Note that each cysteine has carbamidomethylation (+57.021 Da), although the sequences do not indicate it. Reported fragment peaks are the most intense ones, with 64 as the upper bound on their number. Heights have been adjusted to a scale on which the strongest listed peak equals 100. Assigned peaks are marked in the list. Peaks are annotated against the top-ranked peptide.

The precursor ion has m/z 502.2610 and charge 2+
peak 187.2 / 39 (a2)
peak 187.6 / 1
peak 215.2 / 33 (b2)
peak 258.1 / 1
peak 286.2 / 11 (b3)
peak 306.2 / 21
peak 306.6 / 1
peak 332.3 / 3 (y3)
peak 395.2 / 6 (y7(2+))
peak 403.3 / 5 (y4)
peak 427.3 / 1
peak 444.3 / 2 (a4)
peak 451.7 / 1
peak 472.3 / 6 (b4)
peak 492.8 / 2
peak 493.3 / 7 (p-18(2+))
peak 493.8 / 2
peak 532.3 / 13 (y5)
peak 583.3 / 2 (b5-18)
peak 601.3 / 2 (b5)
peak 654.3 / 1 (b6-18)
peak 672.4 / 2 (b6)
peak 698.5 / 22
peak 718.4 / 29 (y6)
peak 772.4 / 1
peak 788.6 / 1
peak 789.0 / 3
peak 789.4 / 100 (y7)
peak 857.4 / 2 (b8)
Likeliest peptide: TLAWEAGQK
Posterior probability: 0.99
Mods: none
Monoisotopic mass: 1002.5134 Da
Precursor error: -6.0 ppm
Cleavages seen: 6 of 8
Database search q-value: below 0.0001
Taxon: Prymnesium parvum
Neutral mass: 1002.507 Da
Order not fixed by the main ion series: T1-L2, G7-Q8

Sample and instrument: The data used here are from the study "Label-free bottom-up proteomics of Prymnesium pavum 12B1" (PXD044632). The origin of the sample is Prymnesium parvum. Sample details: strain: 12B1; material: lyophilized cell pellet; extract: tryptic peptides (urea/SDS lysate). The proteins had been digested by trypsin. MS instrument: Orbitrap Fusion | fragmentation: CID. The fragment scans are low resolution (about ±0.5 m/z).